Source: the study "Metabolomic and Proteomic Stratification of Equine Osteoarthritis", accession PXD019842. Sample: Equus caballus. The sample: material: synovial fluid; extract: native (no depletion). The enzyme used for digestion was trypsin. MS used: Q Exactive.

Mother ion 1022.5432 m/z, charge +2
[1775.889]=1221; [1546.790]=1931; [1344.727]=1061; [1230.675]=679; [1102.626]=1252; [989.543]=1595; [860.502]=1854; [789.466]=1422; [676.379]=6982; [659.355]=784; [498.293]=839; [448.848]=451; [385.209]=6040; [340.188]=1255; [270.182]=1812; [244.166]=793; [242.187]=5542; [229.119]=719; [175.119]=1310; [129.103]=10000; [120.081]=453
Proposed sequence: (+57.02)-VLDLSDNQLEALPSGFLR
Assignment confidence: more likely than not, 70%
Other possibilities: -
Fragment ions: 120.081 is imm(F) | 129.103 is a1 | 175.119 is y1 | 229.119 is internal LD | 242.187 is a2 | 270.182 is b2 | 385.209 is b3 | 498.293 is b4 | 659.355 is y6-NH3 | 676.379 is y6 | 789.466 is y7 | 860.502 is y8 | 989.543 is y9 | 1102.626 is y10 | 1230.675 is y11 | 1344.727 is y12 | 1546.790 is y14